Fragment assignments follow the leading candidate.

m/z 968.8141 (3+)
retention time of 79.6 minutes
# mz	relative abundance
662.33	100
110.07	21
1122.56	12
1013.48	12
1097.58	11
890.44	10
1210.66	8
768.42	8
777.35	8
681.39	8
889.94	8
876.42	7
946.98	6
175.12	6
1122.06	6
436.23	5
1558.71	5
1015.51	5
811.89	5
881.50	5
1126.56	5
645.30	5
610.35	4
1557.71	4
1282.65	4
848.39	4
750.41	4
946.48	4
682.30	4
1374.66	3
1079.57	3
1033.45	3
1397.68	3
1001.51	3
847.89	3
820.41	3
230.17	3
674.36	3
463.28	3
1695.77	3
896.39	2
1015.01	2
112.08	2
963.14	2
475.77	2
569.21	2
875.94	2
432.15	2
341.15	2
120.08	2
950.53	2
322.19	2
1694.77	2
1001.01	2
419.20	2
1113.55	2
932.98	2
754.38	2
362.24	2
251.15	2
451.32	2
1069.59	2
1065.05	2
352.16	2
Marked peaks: y1 = 175.12, y2 = 322.19, y3 = 436.23, y5 = 662.33, y6 = 777.35, y7 = 876.42, y8 = 1013.48, y9 = 1126.56, y10 = 1282.65, y11 = 1397.68, y12 = 1557.71, y13 = 1694.77, y13 2+ = 847.89, b1 = 362.24, b2 = 463.28, b3 = 610.35, b4 = 681.39, b5 = 768.42, b6 = 881.50, b8 = 1097.58, b9 = 1210.66, b10 2+ = 674.36, b11 2+ = 754.38, b12 2+ = 811.89, b13 2+ = 889.94, b14 2+ = 946.48, b15 2+ = 1015.01, b17 2+ = 1122.06, y3-NH3 = 419.20, y5-NH3 = 645.30, b5-H2O = 750.41, b7-H2O = 950.53, b8-H2O = 1079.57, b17-NH3 2+ = 1113.55, a8 = 1069.59, parent-NH3 3+ = 963.14, internal LH = 251.15, internal PEN = 341.15, internal HVD = 352.16, H immonium = 110.07, F immonium = 120.08, y13 2+ M+1 = 848.39, b13 2+ M+1 = 890.44, b14 2+ M+1 = 946.98, b15 2+ M+1 = 1015.51, b17 2+ M+1 = 1122.56, y12 M+1 = 1558.71, y13 M+1 = 1695.77
Match: [TMTpro]-GTFASLSELHC[Carbamidomethyl]DRLHVDPENFR (good, 90%)
Mods: a TMTpro tag on the N-terminus and carbamidomethylation on C11 | Monoisotopic mass: 2903.4309 Da | Precursor error: -3.6 ppm | From protein: Beta-globin (Hbbt1, A8DUP5) | Organism: Mus musculus | Order taken from the database: S7-E8, P18-E19

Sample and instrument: Species listed for the study: Acyrthosiphon pisum and Mus musculus. The sample: material: tissue membrane protein fraction (pooled TMT mix of six tissues); tmt channels: kidney, heart, brain, liver, brown adipose tissue, white adipose tissue (2 replicates each), tissue mixture; extract: SDC-ACE enriched de-palmitoylated peptides; method: TMTpro labelling, high pH RP fractionation, Orbitrap Exploris 480, HCD; fraction: high pH fraction 04. Proteolysis: trypsin. Peptide fragmentation: HCD.